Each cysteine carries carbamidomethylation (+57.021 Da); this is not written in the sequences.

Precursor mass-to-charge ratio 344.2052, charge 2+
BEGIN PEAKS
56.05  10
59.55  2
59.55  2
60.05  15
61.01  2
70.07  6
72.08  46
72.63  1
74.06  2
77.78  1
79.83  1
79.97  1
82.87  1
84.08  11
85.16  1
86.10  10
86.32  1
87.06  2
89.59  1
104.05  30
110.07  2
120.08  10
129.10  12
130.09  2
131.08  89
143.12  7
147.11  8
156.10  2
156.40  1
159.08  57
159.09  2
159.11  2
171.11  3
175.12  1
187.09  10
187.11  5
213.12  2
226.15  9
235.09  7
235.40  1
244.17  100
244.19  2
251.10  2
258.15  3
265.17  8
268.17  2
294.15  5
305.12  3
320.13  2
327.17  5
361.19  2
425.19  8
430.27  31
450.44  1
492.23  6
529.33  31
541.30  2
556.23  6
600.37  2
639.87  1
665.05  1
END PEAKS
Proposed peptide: SAVSVPK (95%)
Chemical formula: C30H54N8O10 | Calculated mass: 686.3963 Da | Share of listed intensity explained: 75% | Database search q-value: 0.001 | From protein: Apolipophorin (PSYICH_LOCUS3168, A0A9P0CET2) | Neutral mass: 686.396 Da
Identified fragments: 244.17: y_2, 131.08: a_2, 159.08: b_2, 72.08: immonium V, 529.33: y_5, 430.27: y_4, 60.05: a_1, 129.10: y_1-H2O, 84.08: immonium K-NH3, 226.15: y_2-H2O, 147.11: y_1, 265.17: y_5(2+), 143.12: internal AV-CO, 70.07: immonium P, 187.11: internal VS, 327.17: b_4-H2O, 258.15: b_3, 171.11: internal AV, 130.09: y_1-NH3, 541.30: b_6, 600.37: y_6, 159.11: internal VS-CO

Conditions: Sample species: Psylliodes chrysocephalus. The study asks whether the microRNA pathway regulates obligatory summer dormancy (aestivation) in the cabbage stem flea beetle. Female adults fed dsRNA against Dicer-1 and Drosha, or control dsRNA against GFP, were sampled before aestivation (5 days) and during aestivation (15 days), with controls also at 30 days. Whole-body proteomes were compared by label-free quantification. Experimental condition: material: whole body, adult females (pool of 4). Proteins were digested with trypsin. Instrument: Q Exactive; fragmentation: HCD.